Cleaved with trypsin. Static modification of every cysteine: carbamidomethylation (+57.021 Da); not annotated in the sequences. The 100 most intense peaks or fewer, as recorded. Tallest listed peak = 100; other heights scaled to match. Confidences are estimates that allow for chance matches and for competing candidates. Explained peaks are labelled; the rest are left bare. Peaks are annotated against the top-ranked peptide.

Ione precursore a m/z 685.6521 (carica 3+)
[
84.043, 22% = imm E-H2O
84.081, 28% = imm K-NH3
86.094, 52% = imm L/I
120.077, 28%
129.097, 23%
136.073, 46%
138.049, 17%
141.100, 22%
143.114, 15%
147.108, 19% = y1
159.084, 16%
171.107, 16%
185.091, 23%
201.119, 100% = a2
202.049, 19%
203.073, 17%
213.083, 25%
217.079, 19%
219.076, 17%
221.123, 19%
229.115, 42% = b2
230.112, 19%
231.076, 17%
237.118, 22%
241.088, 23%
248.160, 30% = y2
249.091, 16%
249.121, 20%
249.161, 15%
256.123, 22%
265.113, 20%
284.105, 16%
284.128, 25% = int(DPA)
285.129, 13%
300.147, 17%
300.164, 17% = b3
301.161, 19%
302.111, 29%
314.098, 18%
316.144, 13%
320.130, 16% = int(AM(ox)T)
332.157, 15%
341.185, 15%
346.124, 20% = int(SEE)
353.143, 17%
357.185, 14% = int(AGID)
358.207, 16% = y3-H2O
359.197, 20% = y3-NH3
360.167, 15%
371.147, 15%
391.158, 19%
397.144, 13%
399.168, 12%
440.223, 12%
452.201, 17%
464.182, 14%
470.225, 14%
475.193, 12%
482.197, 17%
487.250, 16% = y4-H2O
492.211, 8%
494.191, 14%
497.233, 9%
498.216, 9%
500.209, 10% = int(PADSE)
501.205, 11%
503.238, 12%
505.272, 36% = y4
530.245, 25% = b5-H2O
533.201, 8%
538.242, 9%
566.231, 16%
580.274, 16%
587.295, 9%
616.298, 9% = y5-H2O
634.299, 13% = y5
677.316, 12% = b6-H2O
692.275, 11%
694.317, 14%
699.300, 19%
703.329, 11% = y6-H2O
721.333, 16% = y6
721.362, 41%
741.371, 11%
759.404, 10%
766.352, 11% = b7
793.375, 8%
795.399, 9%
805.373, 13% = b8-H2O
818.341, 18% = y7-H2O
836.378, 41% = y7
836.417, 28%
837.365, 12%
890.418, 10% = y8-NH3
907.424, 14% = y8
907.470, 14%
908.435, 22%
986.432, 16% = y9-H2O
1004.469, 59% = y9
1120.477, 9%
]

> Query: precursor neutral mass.
It is 2053.934 Da, since (m/z − 1.00728) × 3 gives that value.

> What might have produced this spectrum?
DIAM(ox)TFAGIDPADSEEQTK, 99%

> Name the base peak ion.
Identity of m/z 201.119: a2 - the first 2 residues (DI), charge 1+, minus CO.

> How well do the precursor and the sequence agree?
m/z calculated: 685.6456. Resulting error: +9.5 ppm.

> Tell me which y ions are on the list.
y1, y2, y4, y5, y6, y7, y8 and y9.